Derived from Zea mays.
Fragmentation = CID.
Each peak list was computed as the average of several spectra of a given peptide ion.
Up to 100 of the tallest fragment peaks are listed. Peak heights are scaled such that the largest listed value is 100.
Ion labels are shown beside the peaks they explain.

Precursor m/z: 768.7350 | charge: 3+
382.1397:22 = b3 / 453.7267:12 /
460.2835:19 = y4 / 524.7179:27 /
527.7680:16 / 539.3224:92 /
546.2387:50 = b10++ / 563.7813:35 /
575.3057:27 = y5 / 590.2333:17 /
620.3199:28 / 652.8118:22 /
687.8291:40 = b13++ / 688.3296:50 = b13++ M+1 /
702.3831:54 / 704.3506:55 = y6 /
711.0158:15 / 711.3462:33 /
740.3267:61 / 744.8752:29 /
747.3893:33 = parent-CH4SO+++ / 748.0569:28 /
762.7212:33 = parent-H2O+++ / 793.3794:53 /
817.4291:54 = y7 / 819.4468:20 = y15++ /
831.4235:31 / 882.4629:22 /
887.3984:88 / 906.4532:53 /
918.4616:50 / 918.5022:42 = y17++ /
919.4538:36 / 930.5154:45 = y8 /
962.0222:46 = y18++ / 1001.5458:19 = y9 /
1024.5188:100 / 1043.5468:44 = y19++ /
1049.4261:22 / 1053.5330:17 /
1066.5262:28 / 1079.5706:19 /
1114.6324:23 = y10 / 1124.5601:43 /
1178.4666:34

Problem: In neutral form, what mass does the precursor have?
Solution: The neutral mass is 2303.183 Da, from (m/z − 1.00728) × 3.

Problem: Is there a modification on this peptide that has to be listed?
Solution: Yes, this peptide has oxidation on M1.

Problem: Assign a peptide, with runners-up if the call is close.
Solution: M(ox)AYSPTTSHVVIAILEDATIR
Reliability: 99%

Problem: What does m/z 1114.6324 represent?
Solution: Peak m/z 1114.6324 -> y10: the last 10 residues (IAILEDATIR), charge 1+.